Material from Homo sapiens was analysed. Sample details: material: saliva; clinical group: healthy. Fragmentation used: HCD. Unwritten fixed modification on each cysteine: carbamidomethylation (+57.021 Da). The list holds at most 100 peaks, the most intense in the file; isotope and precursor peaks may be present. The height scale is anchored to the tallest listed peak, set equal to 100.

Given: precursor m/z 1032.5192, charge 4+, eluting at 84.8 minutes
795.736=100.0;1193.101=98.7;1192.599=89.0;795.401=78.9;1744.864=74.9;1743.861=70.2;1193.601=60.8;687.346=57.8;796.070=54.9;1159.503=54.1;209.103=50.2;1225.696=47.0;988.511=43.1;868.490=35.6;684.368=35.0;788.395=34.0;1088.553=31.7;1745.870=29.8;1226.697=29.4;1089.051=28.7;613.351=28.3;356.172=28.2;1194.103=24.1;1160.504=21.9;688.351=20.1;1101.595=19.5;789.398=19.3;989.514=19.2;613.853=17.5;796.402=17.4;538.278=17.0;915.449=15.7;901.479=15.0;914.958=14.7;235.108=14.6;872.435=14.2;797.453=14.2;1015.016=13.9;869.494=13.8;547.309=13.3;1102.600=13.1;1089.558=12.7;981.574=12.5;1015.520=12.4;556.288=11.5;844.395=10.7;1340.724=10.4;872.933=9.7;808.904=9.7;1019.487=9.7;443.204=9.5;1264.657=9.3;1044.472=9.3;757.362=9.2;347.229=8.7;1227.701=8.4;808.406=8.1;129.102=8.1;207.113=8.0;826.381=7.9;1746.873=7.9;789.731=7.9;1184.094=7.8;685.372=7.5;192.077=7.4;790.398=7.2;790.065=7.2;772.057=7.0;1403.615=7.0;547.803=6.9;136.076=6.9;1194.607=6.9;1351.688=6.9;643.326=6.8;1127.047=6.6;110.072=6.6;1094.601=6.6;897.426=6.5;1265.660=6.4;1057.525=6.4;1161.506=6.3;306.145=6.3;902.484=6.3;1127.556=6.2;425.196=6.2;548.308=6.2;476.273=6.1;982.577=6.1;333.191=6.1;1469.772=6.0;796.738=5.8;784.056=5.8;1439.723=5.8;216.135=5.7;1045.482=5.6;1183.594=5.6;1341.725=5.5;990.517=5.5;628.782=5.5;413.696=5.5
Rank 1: (ac)-KADGSPVNTGVETTTPSKQSNNKYAASSYLSLTPEQWK
Assignment confidence: 0.55
Close rivals: K(ac)ADGSPVNTGVETTTPSKQSNNKYAASSYLSLTPEQWK (confidence 0.35)
Taxon: Homo sapiens
Peaks accounted for (first sequence): {"129.102": "y1-18", "136.076": "Y immonium", "306.145": "internal YAA", "333.191": "y2", "687.346": "y5", "688.351": "y5 isotope", "788.395": "y6", "789.398": "y6 isotope", "790.398": "y6 2nd isotope", "795.401": "b23(3+)", "795.736": "b23(3+) isotope", "796.070": "b23(3+) 2nd isotope", "796.402": "b23(3+) 3rd isotope", "872.435": "y15(2+)", "872.933": "y15(2+) isotope", "901.479": "y7", "902.484": "y7 isotope", "988.511": "y8", "989.514": "y8 isotope", "990.517": "y8 2nd isotope", "1101.595": "y9", "1102.600": "y9 isotope", "1183.594": "b23-18(2+)", "1184.094": "b23-18(2+) isotope", "1192.599": "b23(2+)", "1193.101": "b23(2+) isotope", "1193.601": "b23(2+) 2nd isotope", "1194.103": "b23(2+) 3rd isotope", "1264.657": "y10", "1265.660": "y10 isotope", "1351.688": "y11", "1743.861": "y15", "1744.864": "y15 isotope", "1745.870": "y15 2nd isotope", "1746.873": "y15 3rd isotope"}